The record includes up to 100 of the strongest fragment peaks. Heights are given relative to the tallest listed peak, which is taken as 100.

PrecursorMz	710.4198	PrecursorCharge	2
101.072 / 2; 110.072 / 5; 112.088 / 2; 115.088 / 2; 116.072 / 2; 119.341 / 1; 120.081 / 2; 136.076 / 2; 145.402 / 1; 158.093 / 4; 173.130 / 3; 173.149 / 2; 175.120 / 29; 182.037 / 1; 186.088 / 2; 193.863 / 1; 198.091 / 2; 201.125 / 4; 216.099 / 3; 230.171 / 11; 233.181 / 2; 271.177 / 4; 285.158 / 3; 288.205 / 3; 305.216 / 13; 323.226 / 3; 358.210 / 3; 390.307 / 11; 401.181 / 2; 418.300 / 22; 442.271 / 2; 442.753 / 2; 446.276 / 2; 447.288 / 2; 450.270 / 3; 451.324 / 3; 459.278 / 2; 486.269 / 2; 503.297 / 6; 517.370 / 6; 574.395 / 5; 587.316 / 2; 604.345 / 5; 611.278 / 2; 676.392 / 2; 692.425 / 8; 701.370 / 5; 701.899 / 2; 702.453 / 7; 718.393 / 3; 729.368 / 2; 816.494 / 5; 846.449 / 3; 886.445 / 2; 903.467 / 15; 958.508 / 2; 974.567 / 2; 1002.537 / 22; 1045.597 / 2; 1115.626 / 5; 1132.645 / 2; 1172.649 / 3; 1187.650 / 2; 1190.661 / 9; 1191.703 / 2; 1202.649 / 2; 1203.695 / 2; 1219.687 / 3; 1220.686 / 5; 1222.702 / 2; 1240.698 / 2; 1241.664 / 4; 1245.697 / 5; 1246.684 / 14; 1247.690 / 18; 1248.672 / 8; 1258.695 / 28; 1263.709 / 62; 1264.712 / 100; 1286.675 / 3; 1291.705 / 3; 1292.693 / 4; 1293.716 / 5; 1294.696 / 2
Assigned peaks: 175.120 is y1+ | 1002.537 is y10+ | 418.300 is b1+ | 903.467 is y9+ | 305.216 is cleaved tag | 390.307 is a1+ | 702.453 is b4+ | 503.297 is y5+ | 517.370 is b2+ | 816.494 is b5+ | 574.395 is b3+ | 604.345 is y6+ | 701.370 is y7-NH3+ | 158.093 is y1-NH3+ | 271.177 is y2-NH3+ | 846.449 is y8+ | 718.393 is y7+ | 358.210 is y3-NH3+ | 288.205 is y2+ | 216.099 is internal-GAS | 285.158 is internal-VGQ | 112.088 is immonium R-NH3 | 886.445 is y9-NH3+ | 1045.597 is b8+ | 486.269 is y5-NH3+ | 974.567 is b7+ | 587.316 is y6-NH3+ | 101.072 is immonium Q | 701.899 is precursor-NH3++ | 446.276 is y4+ | 401.181 is internal-GQNT | 1132.645 is b9+
Candidate peptides: {"[TMTpro]-IVGQNTGASLR": "very high"}
PTMs: a TMTpro tag on the N-terminus; Elemental formula: C54[13C]7H107N17[15N]2O19; Mass error: +5.9 ppm; Share of listed intensity explained: 35%; Bonds covered: 10 of 10; Source protein: Threonine synthase-like 1 (Thnsl1, Q8BH55); Protein positions: 173-183; Order not fixed by the main ion series: none

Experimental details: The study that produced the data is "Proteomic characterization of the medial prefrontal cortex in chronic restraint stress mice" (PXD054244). Species of origin: Mus musculus. Proteolytic enzyme: trypsin. MS used: Orbitrap Fusion Lumos.